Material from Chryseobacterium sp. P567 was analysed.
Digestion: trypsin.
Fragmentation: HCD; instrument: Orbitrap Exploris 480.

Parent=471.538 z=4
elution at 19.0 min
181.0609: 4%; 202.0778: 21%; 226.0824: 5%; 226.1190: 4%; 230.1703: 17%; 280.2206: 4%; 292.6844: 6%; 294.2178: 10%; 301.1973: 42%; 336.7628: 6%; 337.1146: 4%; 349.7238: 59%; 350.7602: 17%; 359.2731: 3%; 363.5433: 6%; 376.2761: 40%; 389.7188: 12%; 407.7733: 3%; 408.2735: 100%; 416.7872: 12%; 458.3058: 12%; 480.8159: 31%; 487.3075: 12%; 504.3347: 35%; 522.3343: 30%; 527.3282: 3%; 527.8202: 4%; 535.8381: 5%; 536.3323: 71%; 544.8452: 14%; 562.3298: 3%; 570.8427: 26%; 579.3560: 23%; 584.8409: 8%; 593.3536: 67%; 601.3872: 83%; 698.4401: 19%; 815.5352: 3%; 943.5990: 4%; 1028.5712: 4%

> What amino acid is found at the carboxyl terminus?
K = lysine.

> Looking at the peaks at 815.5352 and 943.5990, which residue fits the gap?
Difference 128.0638, in line with glutamine (Q) (residue mass 128.0586).

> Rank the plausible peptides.
(tmt)-K(tmt)LDQQNPPQK(tmt), probability 0.99

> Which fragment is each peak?
mz,ion
408.2735,b3^2+
601.3872,y3
536.3323,b5^2+
593.3536,b6^2+
349.7238,y4^2+
301.1973,y3^2+
376.2761,y1
504.3347,y2
698.4401,y4
230.1703,whole tag
350.7602,b2^2+
487.3075,y2-17
294.2178,b1^2+
584.8409,b6-17^2+
292.6844,y3-17^2+
527.8202,b5-17^2+
226.1190,internal-PQ
943.5990,b4
527.3282,b5-18^2+
815.5352,b3

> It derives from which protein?
G-D-S-L family lipolytic protein (EU348_09470, A0A411DM09, Chryseobacterium indologenes), residues 34 to 43.

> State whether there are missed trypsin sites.
Yes; the enzyme missed 1, after K1.

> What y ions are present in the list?
y1, y2, y3 and y4.